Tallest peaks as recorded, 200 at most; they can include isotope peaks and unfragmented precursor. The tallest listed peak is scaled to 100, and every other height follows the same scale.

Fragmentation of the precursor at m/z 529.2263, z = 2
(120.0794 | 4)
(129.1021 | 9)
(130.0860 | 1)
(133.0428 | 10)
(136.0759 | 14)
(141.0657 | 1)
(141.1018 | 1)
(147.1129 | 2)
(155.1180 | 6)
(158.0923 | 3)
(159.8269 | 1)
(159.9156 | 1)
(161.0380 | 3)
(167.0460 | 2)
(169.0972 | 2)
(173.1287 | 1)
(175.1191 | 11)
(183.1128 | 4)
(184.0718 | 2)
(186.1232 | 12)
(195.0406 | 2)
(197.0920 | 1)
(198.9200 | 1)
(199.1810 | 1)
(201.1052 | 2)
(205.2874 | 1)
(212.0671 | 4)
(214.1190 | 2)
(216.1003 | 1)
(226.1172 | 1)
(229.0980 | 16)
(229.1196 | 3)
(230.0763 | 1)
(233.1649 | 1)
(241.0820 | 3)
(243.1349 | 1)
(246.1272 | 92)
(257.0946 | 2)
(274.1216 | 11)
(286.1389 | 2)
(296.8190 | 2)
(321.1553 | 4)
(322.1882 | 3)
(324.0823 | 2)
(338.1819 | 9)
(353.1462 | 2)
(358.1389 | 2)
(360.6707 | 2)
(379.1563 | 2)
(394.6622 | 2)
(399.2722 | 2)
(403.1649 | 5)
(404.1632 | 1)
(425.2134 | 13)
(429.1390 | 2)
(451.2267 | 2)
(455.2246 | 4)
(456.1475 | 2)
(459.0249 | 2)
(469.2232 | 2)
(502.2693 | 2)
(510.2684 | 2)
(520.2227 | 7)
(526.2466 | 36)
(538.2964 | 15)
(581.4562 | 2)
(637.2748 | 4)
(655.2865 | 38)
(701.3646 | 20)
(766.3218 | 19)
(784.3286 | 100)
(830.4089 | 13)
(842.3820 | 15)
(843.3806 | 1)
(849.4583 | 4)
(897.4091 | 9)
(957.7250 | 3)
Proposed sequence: C(cam)LEEGMYR [99%]
Modified residues: carbamidomethylation on C1 | Mass error: +1.1 ppm | Backbone bonds with an ion: 7 of 7 | Taxon: Plasmodium falciparum
Peak assignments:
175.1191,y1
338.1819,y2
469.2232,y3
526.2466,y4
655.2865,y5
784.3286,y6
897.4091,y7
274.1216,b2
403.1649,b3
158.0923,y1-NH3
321.1553,y2-NH3
637.2748,y5-H2O
766.3218,y6-H2O
133.0428,a1
246.1272,a2
520.2227,precursor-H2O++
243.1349,int(LE)
136.0759,immonium Y

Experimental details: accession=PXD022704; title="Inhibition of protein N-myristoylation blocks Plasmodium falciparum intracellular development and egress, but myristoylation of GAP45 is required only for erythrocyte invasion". Sample source (organism): Plasmodium falciparum 3D7. The sample: strain: 3D7; material: schizont-stage parasites (saponin-lysed infected erythrocytes); treatment: vehicle (DMSO); time: 11 hours labelling, 34 to 45 hours post-invasion; medium: RPMI 1640 with Albumax II; extract: YnMyr-labelled proteins, neutravidin enriched. Proteins were cut into peptides with trypsin. The instrument used was Q Exactive.